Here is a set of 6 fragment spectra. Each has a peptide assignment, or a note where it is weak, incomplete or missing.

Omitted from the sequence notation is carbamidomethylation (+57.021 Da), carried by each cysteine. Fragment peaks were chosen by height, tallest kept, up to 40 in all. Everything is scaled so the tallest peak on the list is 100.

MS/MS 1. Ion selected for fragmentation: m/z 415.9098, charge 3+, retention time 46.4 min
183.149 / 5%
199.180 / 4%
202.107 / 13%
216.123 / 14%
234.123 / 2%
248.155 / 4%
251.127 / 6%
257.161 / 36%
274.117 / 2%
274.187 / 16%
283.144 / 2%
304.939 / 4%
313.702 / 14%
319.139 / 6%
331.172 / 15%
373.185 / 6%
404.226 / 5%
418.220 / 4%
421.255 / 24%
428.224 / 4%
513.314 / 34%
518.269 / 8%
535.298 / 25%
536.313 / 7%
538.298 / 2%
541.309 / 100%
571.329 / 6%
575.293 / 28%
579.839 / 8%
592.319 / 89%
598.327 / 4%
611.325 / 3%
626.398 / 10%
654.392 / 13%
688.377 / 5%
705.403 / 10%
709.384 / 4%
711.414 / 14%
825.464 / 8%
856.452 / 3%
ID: SSRPLLGNFVR [high]
PTMs: none; Molecular formula: C55H92N18O15; Organism: Homo sapiens; Stretches of unproven order: S2-R3, V10-R11
Peak annotations: [(257.161, "y_2-NH3"), (274.187, "y_2"), (319.139, "int(GNF)"), (331.172, "b_3"), (404.226, "y_3-NH3"), (421.255, "y_3"), (428.224, "b_4"), (513.314, "a_5"), (518.269, "y_4-NH3"), (535.298, "y_4"), (541.309, "b_5"), (571.329, "y_10-NH3++"), (575.293, "y_5-NH3"), (579.839, "y_10++"), (592.319, "y_5"), (626.398, "a_6"), (654.392, "b_6"), (688.377, "y_6-NH3"), (705.403, "y_6"), (711.414, "b_7"), (825.464, "b_8")]

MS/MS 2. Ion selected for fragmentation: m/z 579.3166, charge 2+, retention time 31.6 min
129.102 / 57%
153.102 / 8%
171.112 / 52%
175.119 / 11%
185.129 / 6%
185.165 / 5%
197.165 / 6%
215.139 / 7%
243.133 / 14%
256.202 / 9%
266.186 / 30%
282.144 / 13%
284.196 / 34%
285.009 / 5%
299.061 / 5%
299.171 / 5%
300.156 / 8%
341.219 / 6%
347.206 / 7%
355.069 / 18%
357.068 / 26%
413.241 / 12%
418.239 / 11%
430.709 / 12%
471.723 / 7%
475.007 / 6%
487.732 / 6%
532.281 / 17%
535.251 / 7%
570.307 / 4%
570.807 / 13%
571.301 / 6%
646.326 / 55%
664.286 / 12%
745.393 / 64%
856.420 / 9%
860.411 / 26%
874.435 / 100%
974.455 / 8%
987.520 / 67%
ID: (ac)-KIEVNNATAR [high]
PTMs: acetylation on the N-terminus; Molecular formula: C48H84N16O17; Stretches of unproven order: T8-A9
Peak annotations: [(171.112, "b_1"), (175.119, "y_1"), (215.139, "int(IE-CO)"), (243.133, "int(IE)"), (256.202, "a_2"), (266.186, "b_2-H2O"), (284.196, "b_2"), (347.206, "y_3"), (413.241, "b_3"), (418.239, "y_4"), (532.281, "y_5"), (570.307, "parent-H2O++"), (570.807, "parent-NH3++"), (646.326, "y_6"), (745.393, "y_7"), (856.420, "y_8-H2O"), (874.435, "y_8"), (987.520, "y_9")]

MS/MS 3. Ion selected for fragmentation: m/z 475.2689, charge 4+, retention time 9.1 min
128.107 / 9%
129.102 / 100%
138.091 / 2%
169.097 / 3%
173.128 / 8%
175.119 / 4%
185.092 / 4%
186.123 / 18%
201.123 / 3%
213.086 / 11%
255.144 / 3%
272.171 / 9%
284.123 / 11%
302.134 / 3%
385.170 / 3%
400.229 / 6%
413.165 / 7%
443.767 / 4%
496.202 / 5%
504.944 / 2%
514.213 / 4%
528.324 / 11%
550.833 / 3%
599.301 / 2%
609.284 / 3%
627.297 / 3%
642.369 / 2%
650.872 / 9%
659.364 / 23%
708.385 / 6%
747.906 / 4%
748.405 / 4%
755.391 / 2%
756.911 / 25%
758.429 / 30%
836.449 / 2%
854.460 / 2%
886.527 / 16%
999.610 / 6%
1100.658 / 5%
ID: VTGKPDAETLKVMKQPR [high]
PTMs: none; Molecular formula: C82H144N24O25S; Organism: Homo sapiens; Stretches of unproven order: V1-T2, G3-K4, A7-E8
Peak annotations: [(173.128, "a_2"), (175.119, "y_1"), (185.092, "int(PD-CO)"), (186.123, "int(GK)"), (201.123, "b_2"), (213.086, "int(PD)"), (255.144, "y_2-NH3"), (272.171, "y_2"), (284.123, "int(PDA)"), (302.134, "int(AET)"), (400.229, "y_3"), (413.165, "int(PDAE)"), (443.767, "y_7++"), (504.944, "y_13+++"), (514.213, "int(PDAET)"), (528.324, "y_4"), (550.833, "y_9++"), (627.297, "int(PDAETL)"), (650.872, "y_11++"), (659.364, "y_5"), (708.385, "y_12++"), (747.906, "y_13-H2O++"), (748.405, "y_13-NH3++"), (756.911, "y_13++"), (758.429, "y_6"), (886.527, "y_7"), (999.610, "y_8"), (1100.658, "y_9")]

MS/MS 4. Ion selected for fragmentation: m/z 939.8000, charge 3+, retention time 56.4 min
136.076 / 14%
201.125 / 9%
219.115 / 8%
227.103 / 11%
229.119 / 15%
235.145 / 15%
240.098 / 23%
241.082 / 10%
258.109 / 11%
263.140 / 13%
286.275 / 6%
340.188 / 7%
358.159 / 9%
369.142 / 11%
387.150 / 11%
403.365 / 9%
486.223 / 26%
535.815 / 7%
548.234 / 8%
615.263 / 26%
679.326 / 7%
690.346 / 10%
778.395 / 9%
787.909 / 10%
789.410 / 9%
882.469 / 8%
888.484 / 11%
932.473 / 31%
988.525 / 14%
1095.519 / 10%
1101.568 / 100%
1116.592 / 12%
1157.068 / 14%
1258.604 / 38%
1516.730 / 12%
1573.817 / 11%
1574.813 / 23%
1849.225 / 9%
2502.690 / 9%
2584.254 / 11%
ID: VEEQEPELTSTPNFVVEVIKNDDGK via the M+1 peak [medium] / VEEQEPELTSTPN(deam)FVVEVIKNDDGK [very low]
Organism: Homo sapiens
Peak annotations, taking the likeliest candidate: [(201.125, "a_2"), (227.103, "int(EP)"), (229.119, "b_2"), (240.098, "int(EQ-H2O)"), (258.109, "int(EQ)"), (340.188, "int(PEL)"), (358.159, "b_3"), (369.142, "int(EEQ-H2O)"), (387.150, "int(EEQ)"), (486.223, "b_4"), (548.234, "y_5"), (615.263, "b_5"), (789.410, "y_7"), (888.484, "y_8"), (988.525, "y_18++"), (1101.568, "y_20++"), (1116.592, "y_10"), (1157.068, "y_21-H2O++"), (1573.817, "y_14"), (1574.813, "y_14 isotope")]

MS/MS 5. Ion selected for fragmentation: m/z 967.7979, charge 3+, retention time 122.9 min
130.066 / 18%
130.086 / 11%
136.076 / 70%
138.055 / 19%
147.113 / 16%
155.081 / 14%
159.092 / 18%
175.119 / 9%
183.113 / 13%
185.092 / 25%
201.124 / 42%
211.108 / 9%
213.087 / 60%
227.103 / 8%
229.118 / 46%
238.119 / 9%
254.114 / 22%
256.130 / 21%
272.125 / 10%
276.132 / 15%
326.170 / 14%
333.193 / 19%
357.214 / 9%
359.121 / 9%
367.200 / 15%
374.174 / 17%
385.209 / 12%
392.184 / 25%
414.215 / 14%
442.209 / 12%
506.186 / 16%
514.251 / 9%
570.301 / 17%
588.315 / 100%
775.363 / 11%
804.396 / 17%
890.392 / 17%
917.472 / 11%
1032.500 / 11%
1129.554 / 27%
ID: EVYMPSSIFQDDFVIPDISEPGTWK via the M+1 peak [fairly high]
PTMs: none; Molecular formula: C134H194N28O42S; Stretches of unproven order: E1-V2, M4-I15, S19-E20, P21-T23
Peak annotations: [(130.086, "y_1-NH3"), (136.076, "Imm-Y"), (147.113, "y_1"), (155.081, "int(PG)"), (159.092, "Imm-W"), (185.092, "int(PS)"), (201.124, "a_2"), (211.108, "b_2-H2O"), (213.087, "int(PD)"), (227.103, "int(EP)"), (229.118, "b_2"), (238.119, "int(PGT-H2O)"), (254.114, "int(PSS-H2O)"), (256.130, "int(PGT)"), (272.125, "int(PSS)"), (326.170, "int(IPD)"), (333.193, "y_2"), (359.121, "int(QDD)"), (374.174, "b_3-H2O"), (385.209, "int(PSSI)"), (392.184, "b_3"), (442.209, "int(PGTW)"), (506.186, "int(FQDD)"), (570.301, "y_5-H2O"), (588.315, "y_5"), (804.396, "y_7"), (917.472, "y_8"), (1032.500, "y_9"), (1129.554, "y_10")]

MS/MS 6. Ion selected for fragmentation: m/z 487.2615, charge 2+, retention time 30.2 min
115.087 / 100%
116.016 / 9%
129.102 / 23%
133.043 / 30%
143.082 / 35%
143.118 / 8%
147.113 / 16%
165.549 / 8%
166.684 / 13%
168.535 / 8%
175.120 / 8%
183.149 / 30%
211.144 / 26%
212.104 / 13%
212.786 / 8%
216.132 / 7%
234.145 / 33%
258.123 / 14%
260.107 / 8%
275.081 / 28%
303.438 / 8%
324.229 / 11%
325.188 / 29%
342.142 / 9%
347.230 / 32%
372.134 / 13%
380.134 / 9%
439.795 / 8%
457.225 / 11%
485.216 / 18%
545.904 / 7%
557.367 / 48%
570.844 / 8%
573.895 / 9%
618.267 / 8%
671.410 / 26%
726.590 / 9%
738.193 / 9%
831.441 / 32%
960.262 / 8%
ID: (carb)-VCNPIISK [high]
PTMs: carbamylation on the N-terminus; Molecular formula: C41H72N12O13S; Organism: Homo sapiens; Stretches of unproven order: P4-I5
Peak annotations: [(115.087, "a_1"), (129.102, "y_1-H2O"), (133.043, "Imm-C(cam)"), (143.082, "b_1"), (147.113, "y_1"), (183.149, "int(PI-CO)"), (211.144, "int(PI)"), (212.104, "int(NP)"), (216.132, "y_2-H2O"), (234.145, "y_2"), (275.081, "int(CN)"), (324.229, "int(PII)"), (325.188, "int(NPI)"), (347.230, "y_3"), (372.134, "int(CNP)"), (485.216, "int(CNPI)"), (557.367, "y_5"), (671.410, "y_6"), (831.441, "y_7")]

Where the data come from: In terms of species, the sample is from Homo sapiens. Protease used: trypsin. Fragmentation method: HCD.